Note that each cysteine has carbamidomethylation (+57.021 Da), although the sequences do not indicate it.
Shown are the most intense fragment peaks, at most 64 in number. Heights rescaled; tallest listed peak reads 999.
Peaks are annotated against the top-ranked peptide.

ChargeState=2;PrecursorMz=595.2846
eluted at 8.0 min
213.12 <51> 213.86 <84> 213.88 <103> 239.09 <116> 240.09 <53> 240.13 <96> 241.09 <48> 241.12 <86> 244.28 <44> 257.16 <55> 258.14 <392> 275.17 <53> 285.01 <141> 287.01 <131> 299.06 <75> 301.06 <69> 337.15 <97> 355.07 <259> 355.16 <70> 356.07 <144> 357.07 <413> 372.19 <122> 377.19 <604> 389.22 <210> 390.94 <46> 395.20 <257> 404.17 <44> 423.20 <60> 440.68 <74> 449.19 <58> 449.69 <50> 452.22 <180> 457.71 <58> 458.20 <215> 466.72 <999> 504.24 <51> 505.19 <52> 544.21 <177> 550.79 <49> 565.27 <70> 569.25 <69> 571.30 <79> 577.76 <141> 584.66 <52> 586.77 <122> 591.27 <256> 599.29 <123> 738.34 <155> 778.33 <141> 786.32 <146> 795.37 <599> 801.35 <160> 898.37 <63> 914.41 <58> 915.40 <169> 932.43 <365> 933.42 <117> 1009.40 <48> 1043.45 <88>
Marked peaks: 275.17 is y2 +QK; 389.22 is y3 +N; 504.24 is y4 +D; 591.27 is y5 +S; 738.34 is y6 +F; 795.37 is y7 +G; 932.43 is y8 +H; 466.72 is y8++; 258.14 is b2 +GK(lac); 395.20 is b3 +H; 452.22 is b4 +G; 599.29 is b5 +F; 801.35 is b7 +SD; 915.40 is b8 +N; 458.20 is b8++; 1043.45 is b9 +Q; 257.16 is y2-H2O; 372.19 is y3-NH3; 778.33 is y7-NH3; 914.41 is y8-H2O; 457.71 is y8-H2O++; 240.13 is b2-H2O; 241.12 is b2-NH3; 377.19 is b3-H2O; 898.37 is b8-NH3; 449.19 is b8-H2O++; 449.69 is b8-NH3++; 571.30 is a5; 586.77 is parent-NH3++
Sequences that fit:
1. GK(lac)HGFSDNQK (confidence 0.70)

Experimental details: The sample was taken from Homo sapiens. Experimental condition: strain: HepG2; material: cells; health: hepatoblastoma; genotype: SIRT1 knockout; extract: lysine lactylation peptide enrichment (pan anti-Kla). Proteolytic enzyme: trypsin. Instrument used: Q Exactive HF. Fragmentation used: HCD.